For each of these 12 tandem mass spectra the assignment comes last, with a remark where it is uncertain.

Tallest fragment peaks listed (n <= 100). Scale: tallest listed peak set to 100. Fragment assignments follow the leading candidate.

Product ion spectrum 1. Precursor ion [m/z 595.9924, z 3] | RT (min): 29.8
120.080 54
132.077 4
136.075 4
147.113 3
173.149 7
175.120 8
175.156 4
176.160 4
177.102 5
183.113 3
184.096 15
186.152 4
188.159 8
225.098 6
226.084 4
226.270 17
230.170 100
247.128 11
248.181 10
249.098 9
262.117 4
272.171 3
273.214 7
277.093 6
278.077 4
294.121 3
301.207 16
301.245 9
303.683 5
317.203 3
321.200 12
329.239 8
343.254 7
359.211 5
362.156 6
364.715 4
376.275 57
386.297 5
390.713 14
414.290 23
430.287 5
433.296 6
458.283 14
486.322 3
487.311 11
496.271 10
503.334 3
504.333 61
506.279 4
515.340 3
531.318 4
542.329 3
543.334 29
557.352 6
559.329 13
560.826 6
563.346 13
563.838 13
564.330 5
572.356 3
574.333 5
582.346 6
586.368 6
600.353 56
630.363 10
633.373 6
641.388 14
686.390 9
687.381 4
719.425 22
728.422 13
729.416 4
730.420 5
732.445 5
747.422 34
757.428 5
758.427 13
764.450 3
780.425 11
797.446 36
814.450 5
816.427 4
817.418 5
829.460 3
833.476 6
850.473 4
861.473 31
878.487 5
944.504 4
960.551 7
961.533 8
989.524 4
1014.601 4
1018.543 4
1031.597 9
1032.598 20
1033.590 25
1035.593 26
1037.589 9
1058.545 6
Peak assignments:
immonium F: 120.080
internal SH: 225.098
whole tag: 230.170
internal FN: 262.117
a1+: 273.214
internal S[Dehydrated]SH: 294.121
b1+: 301.207
y3++: 321.200
y4++: 364.715
y1+: 376.275
a2+: 386.297
y5-NH3++: 390.713
b2+: 414.290
y2-H2O+: 486.322
y2-NH3+: 487.311
y2+: 504.333
a3+: 515.340
b3+: 543.334
a4+: 572.356
b4-H2O+: 582.346
b4+: 600.353
y3+: 641.388
a5+: 719.425
y4+: 728.422
b5-H2O+: 729.416
b5+: 747.422
y5-NH3+: 780.425
y5+: 797.446
a6+: 833.476
b6+: 861.473
a7+: 961.533
b7+: 989.524
b8+: 1058.545
Proposed sequence: [TMT6plex]-AIEGFNQS[Dehydrated]SHQK[TMT6plex] [0.90]
Modifications: a TMT 6/10/11-plex tag on the N-terminus, dehydration on S8 and a TMT 6/10/11-plex tag on K12
Elemental formula: C73[13C]8H126N20[15N]2O23
Error: -1.2 ppm
Intensity explained: 58%
Neutral mass: 1784.955 Da
Order not fixed by the main ion series: none

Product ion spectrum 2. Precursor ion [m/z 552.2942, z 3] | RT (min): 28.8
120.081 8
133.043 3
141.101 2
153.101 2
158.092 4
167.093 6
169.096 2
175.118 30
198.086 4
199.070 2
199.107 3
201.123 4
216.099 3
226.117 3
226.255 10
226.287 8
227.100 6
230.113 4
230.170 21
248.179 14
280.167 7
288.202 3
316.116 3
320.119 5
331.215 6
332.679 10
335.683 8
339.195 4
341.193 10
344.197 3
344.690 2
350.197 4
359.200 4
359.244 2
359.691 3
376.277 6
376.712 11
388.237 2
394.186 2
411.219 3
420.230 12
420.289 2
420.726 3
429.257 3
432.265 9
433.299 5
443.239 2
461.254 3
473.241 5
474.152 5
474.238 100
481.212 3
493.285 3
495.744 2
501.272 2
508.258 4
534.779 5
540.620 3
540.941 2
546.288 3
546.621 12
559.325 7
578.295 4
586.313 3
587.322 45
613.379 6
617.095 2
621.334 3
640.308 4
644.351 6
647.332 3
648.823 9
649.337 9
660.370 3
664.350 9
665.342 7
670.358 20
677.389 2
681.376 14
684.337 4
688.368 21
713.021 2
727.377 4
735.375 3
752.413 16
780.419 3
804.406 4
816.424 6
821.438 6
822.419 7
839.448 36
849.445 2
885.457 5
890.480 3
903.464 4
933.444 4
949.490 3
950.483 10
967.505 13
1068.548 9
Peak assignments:
y1-NH3+: 158.092
y1+: 175.118
internal QS-H2O: 198.086
internal QS: 216.099
internal TQ: 230.113
whole tag: 230.170
y2+: 288.202
a1+: 331.215
y5-NH3++: 332.679
y5++: 341.193
y3+: 359.244
y6++: 376.712
y7-H2O++: 411.219
y7++: 420.230
b2+: 474.238
internal SAQH[Carbamidomethyl]: 481.212
y9++: 534.779
precursor-H2O+++: 546.288
precursor-NH3+++: 546.621
a3+: 559.325
b3+: 587.322
b9-NH3++: 640.308
b9++: 648.823
a4+: 660.370
y5-NH3+: 664.350
b4-H2O+: 670.358
y5+: 681.376
b10++: 684.337
b4+: 688.368
y6+: 752.413
b5+: 816.424
y7-H2O+: 821.438
y7-NH3+: 822.419
y7+: 839.448
b6-H2O+: 885.457
b6+: 903.464
y8-H2O+: 949.490
y8-NH3+: 950.483
y8+: 967.505
y9+: 1068.548
Proposed sequence: [TMT6plex]-EDITQSAQH[Carbamidomethyl]ALR [0.75]
Neutral mass: 1653.861 Da

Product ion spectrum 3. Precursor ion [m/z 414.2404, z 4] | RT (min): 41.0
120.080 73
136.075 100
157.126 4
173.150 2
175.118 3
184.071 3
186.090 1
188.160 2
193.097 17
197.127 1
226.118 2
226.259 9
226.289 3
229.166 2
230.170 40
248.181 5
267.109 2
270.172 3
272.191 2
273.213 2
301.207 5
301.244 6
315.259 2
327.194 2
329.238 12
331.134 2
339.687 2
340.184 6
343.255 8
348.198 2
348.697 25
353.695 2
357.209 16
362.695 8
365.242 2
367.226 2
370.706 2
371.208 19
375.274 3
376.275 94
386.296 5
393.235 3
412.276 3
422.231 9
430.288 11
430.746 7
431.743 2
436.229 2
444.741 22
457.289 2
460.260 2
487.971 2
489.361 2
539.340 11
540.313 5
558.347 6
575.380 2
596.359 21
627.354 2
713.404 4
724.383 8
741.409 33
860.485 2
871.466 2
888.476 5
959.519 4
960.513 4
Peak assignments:
immonium F: 120.080
immonium Y: 136.075
internal S[Dehydrated]N: 184.071
whole tag: 230.170
y2++: 270.172
a1+: 301.244
b1+: 329.238
y1+: 376.275
b2-H2O+: 412.276
b2+: 430.288
y2+: 539.340
b3+: 558.347
y3+: 596.359
b5-NH3+: 724.383
b5+: 741.409
a6+: 860.485
b6+: 888.476
b7+: 959.519
Proposed sequence: [TMT6plex]-VTQS[Dehydrated]NFAVGYK[TMT6plex] [0.85]
Modifications: a TMT 6/10/11-plex tag on the N-terminus, dehydration on S4 and a TMT 6/10/11-plex tag on K11
Elemental formula: C71[13C]8H122N16[15N]2O20
Error: +2.0 ppm
Intensity explained: 64%
Neutral mass: 1652.932 Da
Order not fixed by the main ion series: S4-N5

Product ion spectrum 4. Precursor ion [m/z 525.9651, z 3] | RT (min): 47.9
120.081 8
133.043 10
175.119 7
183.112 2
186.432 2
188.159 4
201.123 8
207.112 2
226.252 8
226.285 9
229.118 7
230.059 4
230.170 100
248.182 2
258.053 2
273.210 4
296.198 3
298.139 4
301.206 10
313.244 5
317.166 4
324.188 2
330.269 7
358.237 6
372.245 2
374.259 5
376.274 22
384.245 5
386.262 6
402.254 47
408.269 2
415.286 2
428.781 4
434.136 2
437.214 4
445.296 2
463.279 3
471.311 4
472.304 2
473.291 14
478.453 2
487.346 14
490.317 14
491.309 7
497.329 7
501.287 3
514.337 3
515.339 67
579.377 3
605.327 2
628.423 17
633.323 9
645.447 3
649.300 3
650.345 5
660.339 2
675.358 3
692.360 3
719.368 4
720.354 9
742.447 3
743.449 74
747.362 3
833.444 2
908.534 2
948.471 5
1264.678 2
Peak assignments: no assignments
Proposed sequence: unknown
Neutral mass: 1574.873 Da

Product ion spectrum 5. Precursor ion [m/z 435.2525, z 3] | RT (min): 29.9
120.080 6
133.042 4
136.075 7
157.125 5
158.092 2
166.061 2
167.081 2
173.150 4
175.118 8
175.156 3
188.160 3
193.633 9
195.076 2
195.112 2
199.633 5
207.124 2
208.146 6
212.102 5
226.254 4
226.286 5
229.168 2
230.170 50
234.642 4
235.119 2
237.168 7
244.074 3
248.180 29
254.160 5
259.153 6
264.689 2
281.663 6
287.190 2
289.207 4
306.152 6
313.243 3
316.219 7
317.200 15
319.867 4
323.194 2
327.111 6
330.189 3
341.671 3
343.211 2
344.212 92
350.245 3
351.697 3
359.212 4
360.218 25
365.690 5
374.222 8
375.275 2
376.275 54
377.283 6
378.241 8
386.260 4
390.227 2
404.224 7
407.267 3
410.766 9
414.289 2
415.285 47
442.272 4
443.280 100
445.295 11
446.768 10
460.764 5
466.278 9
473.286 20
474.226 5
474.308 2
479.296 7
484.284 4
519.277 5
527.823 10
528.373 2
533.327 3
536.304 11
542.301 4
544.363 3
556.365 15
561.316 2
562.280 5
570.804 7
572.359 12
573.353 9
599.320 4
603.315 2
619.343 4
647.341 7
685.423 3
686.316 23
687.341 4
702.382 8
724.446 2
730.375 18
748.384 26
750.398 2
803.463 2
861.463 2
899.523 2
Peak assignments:
immonium C(cam): 133.042
whole tag: 230.170
internal T[Dehydrated]C[Carbamidomethyl]: 244.074
a1+: 316.219
b1+: 344.212
y4-H2O++: 365.690
y1+: 376.275
a2+: 415.285
b2+: 443.280
y2-NH3+: 519.277
a3+: 528.373
y2+: 536.304
b3+: 556.365
y3+: 619.343
y4-H2O+: 730.375
y4+: 748.384
y5+: 861.463
Proposed sequence: [TMT6plex]-NVIET[Dehydrated]C[Carbamidomethyl]K[TMT6plex] [0.85]
Modifications: a TMT 6/10/11-plex tag on the N-terminus, dehydration on T5, carbamidomethylation on C6 and a TMT 6/10/11-plex tag on K7
Elemental formula: C51[13C]8H100N12[15N]2O16S
Error: -1.1 ppm
Intensity explained: 48%
Neutral mass: 1302.736 Da
Order not fixed by the main ion series: none

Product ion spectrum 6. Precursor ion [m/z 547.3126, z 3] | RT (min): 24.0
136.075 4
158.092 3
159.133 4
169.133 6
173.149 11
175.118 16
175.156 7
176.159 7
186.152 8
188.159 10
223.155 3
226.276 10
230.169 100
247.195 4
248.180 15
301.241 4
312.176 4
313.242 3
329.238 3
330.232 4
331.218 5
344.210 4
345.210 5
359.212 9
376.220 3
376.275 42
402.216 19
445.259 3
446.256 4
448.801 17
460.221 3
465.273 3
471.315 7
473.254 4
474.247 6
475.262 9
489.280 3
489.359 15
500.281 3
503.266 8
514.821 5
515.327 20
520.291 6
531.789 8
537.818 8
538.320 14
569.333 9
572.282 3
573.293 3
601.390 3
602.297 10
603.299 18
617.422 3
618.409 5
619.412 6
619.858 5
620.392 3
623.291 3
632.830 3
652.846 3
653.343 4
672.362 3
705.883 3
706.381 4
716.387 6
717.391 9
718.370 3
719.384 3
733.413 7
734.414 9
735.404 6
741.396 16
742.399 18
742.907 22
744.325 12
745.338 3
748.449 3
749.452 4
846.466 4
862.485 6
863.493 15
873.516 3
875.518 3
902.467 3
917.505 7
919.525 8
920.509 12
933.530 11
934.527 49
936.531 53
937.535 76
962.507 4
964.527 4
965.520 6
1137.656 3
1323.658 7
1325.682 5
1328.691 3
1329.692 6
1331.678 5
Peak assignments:
immonium Y: 136.075
whole tag: 230.169
y1+: 376.275
b2+: 402.216
y3++: 448.801
a3+: 475.262
b3+: 503.266
y6++: 569.333
b4+: 572.282
y7++: 619.858
b8++: 632.830
b6+: 744.325
y6+: 1137.656
Proposed sequence: [TMT6plex]-GDTS[Dehydrated]GDYK[TMT6plex]K[TMT6plex] [0.25]; alternatively [TMT6plex]-GDTSGD[Dehydrated]YK[TMT6plex]K[TMT6plex] [0.15]
Same sequence; the site is what is uncertain.
Neutral mass: 1638.916 Da

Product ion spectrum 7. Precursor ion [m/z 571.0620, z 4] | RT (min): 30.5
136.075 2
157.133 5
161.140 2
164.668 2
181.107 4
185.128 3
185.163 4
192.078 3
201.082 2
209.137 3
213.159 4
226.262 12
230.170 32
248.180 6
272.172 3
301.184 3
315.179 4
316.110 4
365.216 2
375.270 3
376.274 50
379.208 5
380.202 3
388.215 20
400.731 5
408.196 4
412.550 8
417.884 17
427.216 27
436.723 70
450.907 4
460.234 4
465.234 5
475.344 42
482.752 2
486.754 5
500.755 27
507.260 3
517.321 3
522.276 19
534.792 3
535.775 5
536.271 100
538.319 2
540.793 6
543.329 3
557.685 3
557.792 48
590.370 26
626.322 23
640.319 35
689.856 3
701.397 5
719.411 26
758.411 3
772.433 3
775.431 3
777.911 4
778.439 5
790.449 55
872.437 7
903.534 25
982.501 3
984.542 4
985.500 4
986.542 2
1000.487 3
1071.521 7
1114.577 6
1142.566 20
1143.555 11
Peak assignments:
internal IA-CO: 157.133
internal IA: 185.128
internal VI-CO: 185.163
internal VI: 213.159
whole tag: 230.170
b3++: 315.179
y1+: 376.274
b4++: 379.208
b10+++: 427.216
b5++: 436.723
b11+++: 460.234
b6++: 465.234
y2+: 475.344
b7++: 500.755
b8++: 536.271
y3+: 590.370
b10++: 640.319
b11++: 689.856
y4-H2O+: 701.397
y4+: 719.411
y5-H2O+: 772.433
y5+: 790.449
b5+: 872.437
y6+: 903.534
b7-H2O+: 982.501
b7+: 1000.487
b8+: 1071.521
a9+: 1114.577
b9+: 1142.566
Proposed sequence: [TMT6plex]-RNEQN[Deamidated]GAAAHVIAEDVK[TMT6plex] [0.99]
Modifications: a TMT 6/10/11-plex tag on the N-terminus, deamidation on N5 and a TMT 6/10/11-plex tag on K17
Elemental formula: C91[13C]8H163N27[15N]2O32
Error: -1.7 ppm
Intensity explained: 69%
Neutral mass: 2280.219 Da
Order not fixed by the main ion series: R1-E3

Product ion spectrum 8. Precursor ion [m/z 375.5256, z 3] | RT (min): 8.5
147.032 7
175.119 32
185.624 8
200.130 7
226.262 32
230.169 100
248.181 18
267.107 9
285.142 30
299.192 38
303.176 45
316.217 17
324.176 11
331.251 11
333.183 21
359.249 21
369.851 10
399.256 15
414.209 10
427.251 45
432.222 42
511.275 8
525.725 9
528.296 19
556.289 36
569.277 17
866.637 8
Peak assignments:
y1+: 175.119
whole tag: 230.169
internal EH: 267.107
y4++: 285.142
b1+: 299.192
y2+: 303.176
precursor-NH3+++: 369.851
a2+: 399.256
y3-H2O+: 414.209
b2+: 427.251
y3+: 432.222
a3+: 528.296
b3+: 556.289
y4+: 569.277
Proposed sequence: [TMT6plex]-S[Dehydrated]QEHEQR [0.80]; alternatively [TMT6plex]-SQE[Dehydrated]HEQR [0.05]
Same sequence; the site is what is uncertain.
Neutral mass: 1123.555 Da

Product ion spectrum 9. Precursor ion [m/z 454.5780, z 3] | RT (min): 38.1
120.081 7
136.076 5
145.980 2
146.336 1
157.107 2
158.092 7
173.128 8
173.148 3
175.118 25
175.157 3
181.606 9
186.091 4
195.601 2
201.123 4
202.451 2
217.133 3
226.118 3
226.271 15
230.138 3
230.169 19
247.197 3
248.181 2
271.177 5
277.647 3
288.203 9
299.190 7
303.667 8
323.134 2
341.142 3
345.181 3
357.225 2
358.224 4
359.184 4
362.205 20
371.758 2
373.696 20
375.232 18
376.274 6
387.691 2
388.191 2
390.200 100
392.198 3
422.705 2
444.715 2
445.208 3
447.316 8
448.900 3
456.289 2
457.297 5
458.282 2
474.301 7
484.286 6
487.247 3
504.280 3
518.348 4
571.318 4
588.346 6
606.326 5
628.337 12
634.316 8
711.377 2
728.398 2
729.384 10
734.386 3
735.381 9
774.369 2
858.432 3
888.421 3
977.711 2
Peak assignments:
immonium F: 120.081
y1-H2O+: 157.107
y1-NH3+: 158.092
internal SI-CO: 173.128
y1+: 175.118
internal SI: 201.123
whole tag: 230.169
y2-NH3+: 271.177
y2+: 288.203
y3-H2O+: 357.225
a1+: 362.205
y3+: 375.232
b1+: 390.200
precursor-NH3+++: 448.900
y4-H2O+: 456.289
y4+: 474.301
b2+: 487.247
y5-NH3+: 571.318
y5+: 588.346
a3+: 606.326
y6-NH3+: 628.337
b3+: 634.316
y7-NH3+: 711.377
y7+: 728.398
b5+: 774.369
y8-NH3+: 858.432
b6+: 888.421
Proposed sequence: [TMT6plex]-C[Carbamidomethyl]PFT[Dehydrated]GNVSIR [0.90]
Modifications: a TMT 6/10/11-plex tag on the N-terminus, carbamidomethylation on C1 and dehydration on T4
Elemental formula: C57[13C]4H97N16[15N]O16S
Error: -0.2 ppm
Intensity explained: 61%
Neutral mass: 1360.712 Da
Order not fixed by the main ion series: T4-G5

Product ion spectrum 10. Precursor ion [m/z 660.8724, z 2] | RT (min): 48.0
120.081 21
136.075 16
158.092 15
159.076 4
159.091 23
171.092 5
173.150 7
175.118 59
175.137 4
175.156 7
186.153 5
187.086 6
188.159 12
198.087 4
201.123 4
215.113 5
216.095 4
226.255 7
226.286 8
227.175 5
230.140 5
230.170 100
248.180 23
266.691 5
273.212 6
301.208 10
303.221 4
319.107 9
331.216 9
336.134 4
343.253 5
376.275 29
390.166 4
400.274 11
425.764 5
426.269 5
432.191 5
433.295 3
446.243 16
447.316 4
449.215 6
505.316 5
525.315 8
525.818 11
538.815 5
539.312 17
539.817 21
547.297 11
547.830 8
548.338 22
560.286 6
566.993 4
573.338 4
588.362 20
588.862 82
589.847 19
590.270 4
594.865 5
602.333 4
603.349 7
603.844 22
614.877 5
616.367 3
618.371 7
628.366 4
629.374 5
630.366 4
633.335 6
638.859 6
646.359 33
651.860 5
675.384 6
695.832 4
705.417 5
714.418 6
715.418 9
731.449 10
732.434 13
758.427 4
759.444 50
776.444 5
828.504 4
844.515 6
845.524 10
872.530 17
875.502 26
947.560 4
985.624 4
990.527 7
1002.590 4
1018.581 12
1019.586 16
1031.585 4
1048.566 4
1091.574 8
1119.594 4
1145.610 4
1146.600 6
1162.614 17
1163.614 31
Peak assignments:
y1-H2O+: 158.092
y1-NH3+: 159.076
whole tag: 230.170
a1+: 303.221
y2-NH3+: 319.107
b1+: 331.216
y2+: 336.134
y3-NH3+: 432.191
b2+: 446.243
y3+: 449.215
b3+: 547.297
b4+: 646.359
precursor-H2O++: 651.860
y5+: 675.384
a5+: 731.449
b5+: 759.444
b6+: 872.530
y7+: 875.502
b7+: 985.624
y8+: 990.527
Proposed sequence: [TMT6plex]-TDTVLILC[Carbamidomethyl]R[Deamidated] [0.40]
Neutral mass: 1319.730 Da

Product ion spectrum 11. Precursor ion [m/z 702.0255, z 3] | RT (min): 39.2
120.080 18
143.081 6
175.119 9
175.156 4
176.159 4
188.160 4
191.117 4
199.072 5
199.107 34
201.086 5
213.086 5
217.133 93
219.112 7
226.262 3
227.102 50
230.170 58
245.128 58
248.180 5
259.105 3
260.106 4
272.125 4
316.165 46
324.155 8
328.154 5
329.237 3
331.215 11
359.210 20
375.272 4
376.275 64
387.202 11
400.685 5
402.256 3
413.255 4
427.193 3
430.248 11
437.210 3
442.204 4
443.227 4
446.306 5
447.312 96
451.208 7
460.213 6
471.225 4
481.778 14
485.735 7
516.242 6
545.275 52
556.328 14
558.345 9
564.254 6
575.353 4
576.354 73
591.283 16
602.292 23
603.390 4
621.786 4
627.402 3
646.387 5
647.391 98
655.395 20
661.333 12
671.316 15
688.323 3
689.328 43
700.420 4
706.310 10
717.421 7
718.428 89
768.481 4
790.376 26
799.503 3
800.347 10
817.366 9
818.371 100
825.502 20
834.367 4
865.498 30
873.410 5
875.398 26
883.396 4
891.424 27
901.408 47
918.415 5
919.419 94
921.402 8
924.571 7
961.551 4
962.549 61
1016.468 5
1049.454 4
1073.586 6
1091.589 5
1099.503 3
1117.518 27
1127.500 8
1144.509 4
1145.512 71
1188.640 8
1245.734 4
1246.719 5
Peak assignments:
y1+: 175.119
whole tag: 230.170
b1+: 331.215
b3+: 556.328
y6+: 591.283
a4+: 627.402
b4+: 655.395
y7+: 706.310
b5+: 768.481
b6+: 825.502
y8+: 834.367
y9+: 921.402
b7+: 924.571
y10+: 1049.454
Proposed sequence: [TMT6plex]-TPQVIGVMQSQN[Deamidated]SSAGNR [0.90]
Modifications: a TMT 6/10/11-plex tag on the N-terminus and deamidation on N12
Elemental formula: C83[13C]4H147N26[15N]O31S
Error: -1.7 ppm
Intensity explained: 10%
Neutral mass: 2103.055 Da
Order not fixed by the main ion series: P2-Q3, S13-N17

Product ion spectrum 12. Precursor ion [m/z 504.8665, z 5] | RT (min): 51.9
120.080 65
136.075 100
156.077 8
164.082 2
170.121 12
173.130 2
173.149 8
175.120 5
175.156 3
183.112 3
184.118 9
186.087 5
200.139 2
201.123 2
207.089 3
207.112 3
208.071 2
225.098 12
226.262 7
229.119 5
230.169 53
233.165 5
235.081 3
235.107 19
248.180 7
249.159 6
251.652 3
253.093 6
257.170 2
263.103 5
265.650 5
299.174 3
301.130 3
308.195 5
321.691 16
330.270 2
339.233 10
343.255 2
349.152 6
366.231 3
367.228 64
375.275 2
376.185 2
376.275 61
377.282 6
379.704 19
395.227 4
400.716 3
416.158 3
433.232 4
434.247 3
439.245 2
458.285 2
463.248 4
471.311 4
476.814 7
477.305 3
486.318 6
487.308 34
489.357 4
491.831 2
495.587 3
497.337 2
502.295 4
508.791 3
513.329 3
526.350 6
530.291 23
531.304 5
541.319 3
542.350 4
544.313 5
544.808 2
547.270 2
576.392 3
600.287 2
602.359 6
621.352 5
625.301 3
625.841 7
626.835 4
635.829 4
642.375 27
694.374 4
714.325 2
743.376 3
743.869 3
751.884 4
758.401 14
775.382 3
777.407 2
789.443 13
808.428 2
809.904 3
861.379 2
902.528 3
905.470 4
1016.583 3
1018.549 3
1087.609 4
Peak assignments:
immonium F: 120.080
immonium Y: 136.075
b1++: 184.118
internal AN: 186.087
internal LD-CO: 201.123
internal YA-CO: 207.112
internal N[Deamidated]H-CO: 225.098
internal LD: 229.119
whole tag: 230.169
internal YA: 235.107
internal N[Deamidated]H: 253.093
internal DF: 263.103
b2++: 265.650
internal HY: 301.130
y3++: 321.691
a1+: 339.233
internal YAN: 349.152
b1+: 367.228
internal LDF: 376.185
y1+: 376.275
b4++: 379.704
y4++: 395.227
internal N[Deamidated]HY: 416.158
y9+++: 463.248
y2-H2O+: 487.308
a2+: 502.295
y6++: 508.791
b2+: 530.291
y7++: 544.313
y8++: 625.841
b8++: 635.829
y3+: 642.375
y9++: 694.374
y10-NH3++: 743.376
b10-H2O++: 743.869
y10++: 751.884
b4+: 758.401
y4+: 789.443
y11++: 808.428
b11++: 809.904
y5+: 902.528
b5+: 905.470
y6+: 1016.583
b6+: 1018.549
y7+: 1087.609
Proposed sequence: [TMT6plex]-HYLDFIN[Deamidated]HYANLFHEK[TMT6plex] [0.98]
Modifications: a TMT 6/10/11-plex tag on the N-terminus, deamidation on N7 and a TMT 6/10/11-plex tag on K16
Elemental formula: C114[13C]8H172N26[15N]2O30
Error: -1.7 ppm
Intensity explained: 76%
Neutral mass: 2519.296 Da
Order not fixed by the main ion series: L3-D4, H14-E15

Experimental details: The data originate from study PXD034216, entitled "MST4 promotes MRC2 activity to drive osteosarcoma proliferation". Sample source (organism): Homo sapiens. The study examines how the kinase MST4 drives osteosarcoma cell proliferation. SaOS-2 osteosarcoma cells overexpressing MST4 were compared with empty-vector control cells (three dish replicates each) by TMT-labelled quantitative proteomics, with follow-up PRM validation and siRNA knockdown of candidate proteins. Experimental condition: strain: SaOS-2; material: osteosarcoma cells; tmt mix: MST4 overexpression and empty vector control, three replicates each. The protein sample was treated with trypsin for digestion. Setup: Orbitrap Fusion, HCD.